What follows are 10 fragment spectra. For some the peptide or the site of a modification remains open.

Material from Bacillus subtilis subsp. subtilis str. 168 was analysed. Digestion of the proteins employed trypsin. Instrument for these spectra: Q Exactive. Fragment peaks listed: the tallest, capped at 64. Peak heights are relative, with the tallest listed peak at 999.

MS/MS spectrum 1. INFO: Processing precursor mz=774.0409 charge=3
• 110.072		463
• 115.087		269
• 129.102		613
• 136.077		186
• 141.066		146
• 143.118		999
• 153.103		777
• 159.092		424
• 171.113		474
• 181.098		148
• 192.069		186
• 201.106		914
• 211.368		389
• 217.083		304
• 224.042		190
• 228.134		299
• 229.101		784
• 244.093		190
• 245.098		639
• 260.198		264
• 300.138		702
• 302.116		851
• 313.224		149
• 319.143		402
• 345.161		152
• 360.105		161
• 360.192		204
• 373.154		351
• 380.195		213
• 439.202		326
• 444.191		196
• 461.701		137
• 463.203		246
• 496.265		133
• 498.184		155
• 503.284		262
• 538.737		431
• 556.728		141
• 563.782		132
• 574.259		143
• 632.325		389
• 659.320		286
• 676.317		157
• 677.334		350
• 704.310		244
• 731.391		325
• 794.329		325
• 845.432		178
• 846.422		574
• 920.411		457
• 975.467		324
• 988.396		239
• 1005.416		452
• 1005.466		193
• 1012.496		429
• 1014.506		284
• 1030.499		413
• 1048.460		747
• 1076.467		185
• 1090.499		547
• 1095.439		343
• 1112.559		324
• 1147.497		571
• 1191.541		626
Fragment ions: 143.118 = a2, 153.103 = b2-H2O, 1191.541 = y10, 129.102 = y1-H2O, 846.422 = y7, 1090.499 = y9, 171.113 = b2, 1012.496 = b10-H2O, 1030.499 = b10, 632.325 = y5, 731.391 = y6, 1112.559 = b11-NH3, 975.467 = y8, 228.134 = b3, 260.198 = y2, 503.284 = y4, 360.105 = internal DED
Top hit: GLGIEKDDTTVTDEDVQ[Deamidated]NELK [0.90]; alternatively GLGIEKDDTTVTDEDVQN[Deamidated]ELK [0.05]
The doubt is over which residue is modified.
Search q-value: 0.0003
Precursor neutral mass: 2319.101 Da

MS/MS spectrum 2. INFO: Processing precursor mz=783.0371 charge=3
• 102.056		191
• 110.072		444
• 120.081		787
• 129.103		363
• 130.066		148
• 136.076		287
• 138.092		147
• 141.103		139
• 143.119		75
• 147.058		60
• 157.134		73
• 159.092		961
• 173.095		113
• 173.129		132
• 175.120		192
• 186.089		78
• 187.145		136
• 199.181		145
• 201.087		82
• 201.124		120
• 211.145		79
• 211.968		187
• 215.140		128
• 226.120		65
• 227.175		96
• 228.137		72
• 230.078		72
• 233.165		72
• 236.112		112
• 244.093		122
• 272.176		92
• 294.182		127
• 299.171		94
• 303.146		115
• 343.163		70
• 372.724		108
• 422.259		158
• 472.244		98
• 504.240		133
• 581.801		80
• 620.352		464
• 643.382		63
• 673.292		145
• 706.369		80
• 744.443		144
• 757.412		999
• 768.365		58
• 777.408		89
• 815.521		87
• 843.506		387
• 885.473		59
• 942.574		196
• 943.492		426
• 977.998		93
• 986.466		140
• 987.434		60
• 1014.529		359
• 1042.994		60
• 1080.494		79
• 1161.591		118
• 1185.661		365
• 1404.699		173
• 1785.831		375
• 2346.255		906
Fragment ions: 159.092 = imm W, 120.081 = imm F, 110.072 = imm H, 1785.831 = y18, 129.103 = y1-H2O, 102.056 = imm E, 673.292 = y12(2+), 986.466 = y19(2+), 504.240 = y5, 244.093 = internal EGG, 299.171 = internal GGAL, 1080.494 = y10, 186.089 = internal GGA, 1042.994 = y20(2+)
Top hit: DFLWGGALAAHQFEGGWN[Deamidated]QGGK [0.25]; alternatively DFLWGGALAAHQFEGGWNQ[Deamidated]GGK [0.10]
The doubt is over which residue is modified.
Precursor neutral mass: 2346.089 Da

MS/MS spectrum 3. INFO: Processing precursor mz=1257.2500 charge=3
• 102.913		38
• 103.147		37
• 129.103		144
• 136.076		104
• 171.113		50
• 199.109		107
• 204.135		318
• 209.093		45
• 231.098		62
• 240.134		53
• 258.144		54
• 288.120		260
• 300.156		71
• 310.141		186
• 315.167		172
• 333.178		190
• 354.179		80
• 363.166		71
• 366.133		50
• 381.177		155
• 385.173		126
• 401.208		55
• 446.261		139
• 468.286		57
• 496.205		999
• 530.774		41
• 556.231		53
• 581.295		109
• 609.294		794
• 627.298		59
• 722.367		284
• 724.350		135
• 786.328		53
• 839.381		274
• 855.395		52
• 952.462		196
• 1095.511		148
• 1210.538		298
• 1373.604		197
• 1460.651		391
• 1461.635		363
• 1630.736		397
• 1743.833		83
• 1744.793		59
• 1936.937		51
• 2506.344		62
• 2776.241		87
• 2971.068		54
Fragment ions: 496.205 = b5-H2O, 609.294 = b6-H2O, 1630.736 = y14, 1460.651 = y12, 204.135 = y2, 1210.538 = y10, 722.367 = b7-H2O, 839.381 = y7, 288.120 = internal TAD, 1373.604 = y11, 952.462 = y8, 333.178 = y3, 310.141 = b3-H2O, 315.167 = y3-H2O, 381.177 = b4-H2O, 1095.511 = y9, 129.103 = y1-H2O, 446.261 = y4, 724.350 = y6, 385.173 = internal PTAD, 199.109 = a2, 136.076 = imm Y, 1743.833 = y15, 354.179 = internal PQQ, 300.156 = a3, 231.098 = internal ET, 627.298 = b6, 258.144 = internal EK, 240.134 = internal EK-H2O, 556.231 = internal PQQSD, 855.395 = b8, 171.113 = internal LG, 209.093 = b2-H2O
Top hit: EPTADLLDEKPQQSDETELGISYDE[Methyl]IDDYLEGK [0.40]
Precursor neutral mass: 3768.728 Da

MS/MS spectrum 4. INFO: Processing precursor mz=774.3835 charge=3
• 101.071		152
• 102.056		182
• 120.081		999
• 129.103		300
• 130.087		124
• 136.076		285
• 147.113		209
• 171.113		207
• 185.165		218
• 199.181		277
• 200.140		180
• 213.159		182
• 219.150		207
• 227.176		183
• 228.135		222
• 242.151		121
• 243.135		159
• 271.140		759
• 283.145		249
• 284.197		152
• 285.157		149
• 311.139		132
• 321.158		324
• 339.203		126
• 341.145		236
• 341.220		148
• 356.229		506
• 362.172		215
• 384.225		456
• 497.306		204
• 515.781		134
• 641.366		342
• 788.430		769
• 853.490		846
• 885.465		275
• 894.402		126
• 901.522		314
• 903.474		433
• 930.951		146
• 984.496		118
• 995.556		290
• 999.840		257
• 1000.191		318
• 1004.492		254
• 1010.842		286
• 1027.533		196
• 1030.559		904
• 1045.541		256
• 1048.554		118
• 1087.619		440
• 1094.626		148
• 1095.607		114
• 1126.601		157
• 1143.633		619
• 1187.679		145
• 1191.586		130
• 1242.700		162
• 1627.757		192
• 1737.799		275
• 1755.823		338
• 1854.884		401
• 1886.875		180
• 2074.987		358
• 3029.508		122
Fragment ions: 1030.559 = y9, 788.430 = y7, 2074.987 = b19, 901.522 = y8, 129.103 = y1-H2O, 136.076 = imm Y, 228.135 = b2, 147.113 = y1, 102.056 = imm E, 200.140 = a2, 285.157 = b3, 515.781 = y9(2+), 130.087 = y1-NH3
Top hit: INGNAEYVLSNDEIKHYGGVK selected as M+1 [0.05]; alternatively VFDVEE[Methyl]AGKTDEEIALEGIDK [0.05]; alternatively VFDVE[Methyl]EAGKTDEEIALEGIDK [0.05]; alternatively VFDVEEAGKTDEEIALE[Methyl]GIDK [0.05]
Precursor neutral mass: 2320.129 Da (M+1 peak)

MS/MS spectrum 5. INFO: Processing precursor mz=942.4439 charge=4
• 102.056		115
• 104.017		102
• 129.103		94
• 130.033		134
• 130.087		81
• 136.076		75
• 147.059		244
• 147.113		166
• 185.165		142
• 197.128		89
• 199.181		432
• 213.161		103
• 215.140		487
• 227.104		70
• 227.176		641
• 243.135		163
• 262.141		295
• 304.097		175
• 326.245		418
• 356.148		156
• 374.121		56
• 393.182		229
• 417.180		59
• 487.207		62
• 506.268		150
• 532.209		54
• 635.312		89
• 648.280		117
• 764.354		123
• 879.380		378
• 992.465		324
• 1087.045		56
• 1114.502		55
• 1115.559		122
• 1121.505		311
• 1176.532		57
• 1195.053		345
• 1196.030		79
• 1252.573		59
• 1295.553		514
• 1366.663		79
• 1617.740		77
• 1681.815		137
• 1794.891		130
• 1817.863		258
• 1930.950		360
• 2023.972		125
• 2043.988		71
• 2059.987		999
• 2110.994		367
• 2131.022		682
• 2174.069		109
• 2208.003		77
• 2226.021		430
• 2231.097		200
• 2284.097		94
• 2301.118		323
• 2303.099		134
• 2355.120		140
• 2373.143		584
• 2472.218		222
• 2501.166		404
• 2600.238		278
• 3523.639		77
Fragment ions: 2059.987 = b17, 227.176 = internal LI, 2373.143 = b20, 1295.553 = y10, 215.140 = a2, 199.181 = internal LI-CO, 879.380 = y7, 992.465 = y8, 1121.505 = y9, 262.141 = y2, 393.182 = y3, 2472.218 = b21, 304.097 = internal C[+71.0371]E, 147.113 = y1, 243.135 = b2, 356.148 = internal PEE, 506.268 = y4, 764.354 = y6, 648.280 = y10(2+), 102.056 = a1, 129.103 = y1-H2O, 2284.097 = b19-H2O, 635.312 = y5, 130.087 = y1-NH3, 136.076 = imm Y, 227.104 = internal PE, 487.207 = internal ELDE, 417.180 = internal C[+71.0371]EL, 374.121 = internal DEE, 1087.045 = b18(2+), 532.209 = internal C[+71.0371]ELD
Top hit: EIPEEYKEQAEELRN[+0.9840]SLIEAVC[+71.0371]ELDEELMDK [0.60]; alternatively EIPEEYKEQ[+0.9840]AEELRNSLIEAVC[+71.0371]ELDEELMDK [0.20]
The doubt is over which residue is modified.
Precursor neutral mass: 3765.746 Da

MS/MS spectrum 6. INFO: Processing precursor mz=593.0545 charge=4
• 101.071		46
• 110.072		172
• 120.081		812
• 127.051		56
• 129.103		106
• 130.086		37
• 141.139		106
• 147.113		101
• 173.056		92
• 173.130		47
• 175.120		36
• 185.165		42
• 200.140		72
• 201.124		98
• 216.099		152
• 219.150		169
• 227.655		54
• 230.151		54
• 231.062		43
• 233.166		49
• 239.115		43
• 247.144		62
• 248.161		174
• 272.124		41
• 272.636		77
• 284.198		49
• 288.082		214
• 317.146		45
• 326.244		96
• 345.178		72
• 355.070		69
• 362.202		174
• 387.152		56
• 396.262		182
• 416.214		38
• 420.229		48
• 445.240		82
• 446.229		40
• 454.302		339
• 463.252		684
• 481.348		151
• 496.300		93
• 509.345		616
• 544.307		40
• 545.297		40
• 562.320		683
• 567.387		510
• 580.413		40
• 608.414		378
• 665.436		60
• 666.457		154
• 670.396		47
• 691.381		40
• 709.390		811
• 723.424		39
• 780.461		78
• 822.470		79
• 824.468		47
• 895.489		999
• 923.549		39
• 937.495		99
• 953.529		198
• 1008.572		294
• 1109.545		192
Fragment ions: nothing assigned
Top hit: unidentified
Precursor neutral mass: 2368.189 Da

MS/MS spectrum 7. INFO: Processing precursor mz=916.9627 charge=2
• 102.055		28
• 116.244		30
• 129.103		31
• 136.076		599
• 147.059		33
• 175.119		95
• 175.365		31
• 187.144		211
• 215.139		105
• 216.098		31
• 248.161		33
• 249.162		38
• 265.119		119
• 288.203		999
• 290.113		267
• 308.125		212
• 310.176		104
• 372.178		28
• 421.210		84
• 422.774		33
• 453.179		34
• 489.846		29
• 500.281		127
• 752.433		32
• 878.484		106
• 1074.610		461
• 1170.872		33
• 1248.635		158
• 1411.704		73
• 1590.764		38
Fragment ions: 288.203 = y2, 136.076 = imm Y, 1074.610 = y9, 290.113 = b3-H2O, 308.125 = b3, 1248.635 = y10, 500.281 = y4, 878.484 = y7, 175.119 = y1, 421.210 = b4, 1411.704 = y11
Top hit: GSYIYC[+71.0371]PVHQLPDIR selected as M+1 [0.90]
Precursor neutral mass: 1831.911 Da (M+1 peak)

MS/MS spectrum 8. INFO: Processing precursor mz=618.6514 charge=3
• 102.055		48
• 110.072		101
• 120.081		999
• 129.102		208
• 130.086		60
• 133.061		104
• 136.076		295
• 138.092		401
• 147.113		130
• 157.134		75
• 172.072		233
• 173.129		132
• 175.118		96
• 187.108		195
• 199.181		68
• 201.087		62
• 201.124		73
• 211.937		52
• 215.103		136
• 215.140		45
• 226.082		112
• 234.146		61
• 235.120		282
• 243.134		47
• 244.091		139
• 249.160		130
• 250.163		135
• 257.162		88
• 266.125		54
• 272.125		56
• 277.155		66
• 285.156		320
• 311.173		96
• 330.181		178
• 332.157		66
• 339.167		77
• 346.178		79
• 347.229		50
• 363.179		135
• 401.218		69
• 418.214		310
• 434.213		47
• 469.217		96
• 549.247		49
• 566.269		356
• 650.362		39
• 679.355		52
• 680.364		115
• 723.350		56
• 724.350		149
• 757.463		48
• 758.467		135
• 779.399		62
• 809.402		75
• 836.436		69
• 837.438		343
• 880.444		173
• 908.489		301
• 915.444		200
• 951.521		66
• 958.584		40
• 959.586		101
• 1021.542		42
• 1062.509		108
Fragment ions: 120.081 = imm F, 566.269 = y5, 915.444 = b9, 363.179 = internal PHQ, 1062.509 = b10, 133.061 = y1, 110.072 = imm H, 469.217 = y4, 311.173 = b4-H2O, 332.157 = y3, 679.355 = y6, 549.247 = y5-NH3, 102.055 = imm E, 434.213 = internal PHQA
Top hit: AGLSKEDVDFLIPHQAN [0.90]
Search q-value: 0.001
Precursor neutral mass: 1852.932 Da

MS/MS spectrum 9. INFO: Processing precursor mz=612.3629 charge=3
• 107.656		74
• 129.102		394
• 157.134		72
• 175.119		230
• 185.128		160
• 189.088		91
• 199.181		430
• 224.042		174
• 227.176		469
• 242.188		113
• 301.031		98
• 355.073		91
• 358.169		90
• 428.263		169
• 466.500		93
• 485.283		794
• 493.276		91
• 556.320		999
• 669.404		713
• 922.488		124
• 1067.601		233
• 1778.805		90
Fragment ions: 556.320 = y6, 485.283 = y5, 669.404 = y7, 227.176 = b2, 199.181 = a2, 1067.601 = b11, 175.119 = y1, 428.263 = y4, 185.128 = internal IA, 242.188 = internal LK, 157.134 = internal IA-CO
Top hit: ILLKPASEGTGVIAGGPVR [0.90]
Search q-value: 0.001
Precursor neutral mass: 1834.067 Da

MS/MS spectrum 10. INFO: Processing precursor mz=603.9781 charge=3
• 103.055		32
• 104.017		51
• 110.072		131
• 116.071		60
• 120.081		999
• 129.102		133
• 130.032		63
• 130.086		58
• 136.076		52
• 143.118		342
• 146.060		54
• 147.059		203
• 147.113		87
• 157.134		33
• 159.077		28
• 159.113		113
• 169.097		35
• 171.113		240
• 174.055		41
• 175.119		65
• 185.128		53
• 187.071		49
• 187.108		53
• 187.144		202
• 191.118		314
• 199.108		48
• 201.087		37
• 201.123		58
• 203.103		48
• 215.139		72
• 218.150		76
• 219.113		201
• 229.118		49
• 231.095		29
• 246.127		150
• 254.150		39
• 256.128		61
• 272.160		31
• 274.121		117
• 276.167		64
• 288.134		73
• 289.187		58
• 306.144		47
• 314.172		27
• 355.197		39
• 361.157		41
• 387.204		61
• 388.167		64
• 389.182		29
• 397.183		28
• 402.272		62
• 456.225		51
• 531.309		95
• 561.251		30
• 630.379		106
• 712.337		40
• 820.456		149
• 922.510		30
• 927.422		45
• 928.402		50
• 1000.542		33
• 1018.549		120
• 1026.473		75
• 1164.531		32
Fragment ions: 120.081 = imm F, 191.118 = a2, 171.113 = internal PT-CO, 219.113 = b2, 246.127 = internal VC[+71.0371]-CO, 820.456 = y7, 129.102 = y1-H2O, 1018.549 = y9, 274.121 = internal VC[+71.0371], 159.113 = internal SV-CO, 630.379 = y6, 531.309 = y5, 147.113 = y1, 218.150 = y2, 288.134 = b3-H2O, 388.167 = internal C[+71.0371]VN, 402.272 = y4, 387.204 = b4-H2O, 201.123 = y2-NH3, 289.187 = y3, 130.086 = y1-NH3, 185.128 = internal LA, 187.108 = internal SV, 229.118 = internal VE, 199.108 = internal PT, 306.144 = b3, 361.157 = internal SVC[+71.0371], 169.097 = internal SV-H2O, 1000.542 = y9-H2O, 157.134 = internal LA-CO, 272.160 = y3-NH3, 561.251 = b5-H2O, 389.182 = internal PTW[+3.9949], 159.077 = internal AS, 314.172 = internal ELA
Top hit: FASVC[+71.0371]VNPTW[+3.9949]VELAAK [0.40]
Precursor neutral mass: 1808.912 Da